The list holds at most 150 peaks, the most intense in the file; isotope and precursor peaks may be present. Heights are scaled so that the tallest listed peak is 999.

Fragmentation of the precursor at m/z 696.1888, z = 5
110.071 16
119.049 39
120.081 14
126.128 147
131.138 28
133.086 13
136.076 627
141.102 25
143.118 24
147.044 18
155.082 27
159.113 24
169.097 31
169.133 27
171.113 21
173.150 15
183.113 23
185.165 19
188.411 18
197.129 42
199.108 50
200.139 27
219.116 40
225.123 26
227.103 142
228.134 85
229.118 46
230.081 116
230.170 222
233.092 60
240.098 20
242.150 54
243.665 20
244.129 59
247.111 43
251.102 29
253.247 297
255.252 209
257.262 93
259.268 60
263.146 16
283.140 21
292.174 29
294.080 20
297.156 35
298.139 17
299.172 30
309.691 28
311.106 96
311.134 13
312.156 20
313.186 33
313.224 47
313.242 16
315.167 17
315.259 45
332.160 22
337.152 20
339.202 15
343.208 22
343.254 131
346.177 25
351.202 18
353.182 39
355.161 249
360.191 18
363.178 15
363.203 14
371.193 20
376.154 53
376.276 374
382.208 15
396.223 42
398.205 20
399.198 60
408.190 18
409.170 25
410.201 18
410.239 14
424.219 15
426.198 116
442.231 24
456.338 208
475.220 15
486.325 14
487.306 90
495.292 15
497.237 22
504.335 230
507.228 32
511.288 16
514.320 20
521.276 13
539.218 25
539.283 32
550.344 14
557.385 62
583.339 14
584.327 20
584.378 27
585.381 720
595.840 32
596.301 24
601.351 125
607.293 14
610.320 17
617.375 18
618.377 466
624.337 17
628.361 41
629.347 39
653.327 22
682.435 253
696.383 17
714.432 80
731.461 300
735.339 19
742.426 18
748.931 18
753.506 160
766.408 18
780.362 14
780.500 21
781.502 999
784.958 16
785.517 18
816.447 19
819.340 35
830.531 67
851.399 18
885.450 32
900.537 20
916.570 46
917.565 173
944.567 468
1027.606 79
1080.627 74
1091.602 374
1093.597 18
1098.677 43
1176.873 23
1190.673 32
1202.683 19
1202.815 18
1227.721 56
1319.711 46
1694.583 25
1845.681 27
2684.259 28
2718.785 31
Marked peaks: [(376.276, "y1"), (504.335, "y2"), (618.377, "y3"), (309.691, "y3++"), (731.461, "y4"), (830.531, "y5"), (917.565, "y6"), (1080.627, "y7"), (343.254, "b1"), (456.338, "b2"), (585.381, "b3"), (682.435, "b4"), (781.502, "b5"), (944.567, "b6"), (1091.602, "b7"), (1190.673, "b8"), (1319.711, "b9"), (486.325, "y2-H2O"), (487.306, "y2-NH3"), (601.351, "y3-NH3"), (714.432, "y4-NH3"), (900.537, "y6-NH3"), (1027.606, "b7-CH4SO"), (315.259, "a1"), (557.385, "a3"), (753.506, "a5"), (916.570, "a6"), (141.102, "AP-CO internal"), (143.118, "LG-CO internal"), (169.097, "AP internal"), (169.133, "PV-CO internal"), (171.113, "LG internal"), (197.129, "PV internal"), (199.108, "EP-CO internal"), (200.139, "LN-CO internal"), (219.116, "M(+15.99)V-CO internal"), (227.103, "EP internal"), (228.134, "LN internal"), (229.118, "VE internal"), (233.092, "YS-H2O internal"), (242.150, "IQ internal"), (247.111, "M(+15.99)V internal"), (251.102, "YS internal"), (297.156, "QAP internal"), (298.139, "APE internal"), (299.172, "ALGG internal"), (311.106, "YM(+15.99) internal"), (313.186, "IQA internal"), (337.152, "PEQ-H2O internal"), (353.182, "EIQ-H2O internal"), (355.161, "PEQ internal"), (360.191, "PVY internal"), (371.193, "EIQ internal"), (376.154, "M(+15.99)VE internal"), (410.239, "IQAP internal"), (426.198, "QAPE internal"), (442.231, "EIQA internal"), (507.228, "PVYM(+15.99) internal"), (539.218, "YM(+15.99)VE internal"), (539.283, "PEQAL internal"), (596.301, "PEQALG internal"), (735.339, "PVYM(+15.99)VE internal"), (136.076, "immonium Y"), (230.170, "intact tag"), (126.128, "tag reporter"), (131.138, "tag reporter")]
Likeliest peptide: (+229.16)-LLEPVYM(+15.99)VEIQAPEQALGGIYSVLNQK(+229.16)
Estimated probability: 99%
Modifications: a TMT 6/10/11-plex tag on the N-terminus, oxidation on M7 and a TMT 6/10/11-plex tag on K27; Molecular formula: C153[13C]8H260N34[15N]2O46S; Theoretical neutral mass: 3475.9042 Da; Mass error: +1.0 ppm; Backbone bonds with an ion: 16 of 26; Precursor neutral mass: 3475.908 Da

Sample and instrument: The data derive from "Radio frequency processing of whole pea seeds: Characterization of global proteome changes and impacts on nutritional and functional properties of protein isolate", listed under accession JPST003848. The sample derives from Lathyrus oleraceus subsp. oleraceus. Experimental condition: material: seed protein isolate. Protease for the digest: trypsin. Recorded on Q Exactive.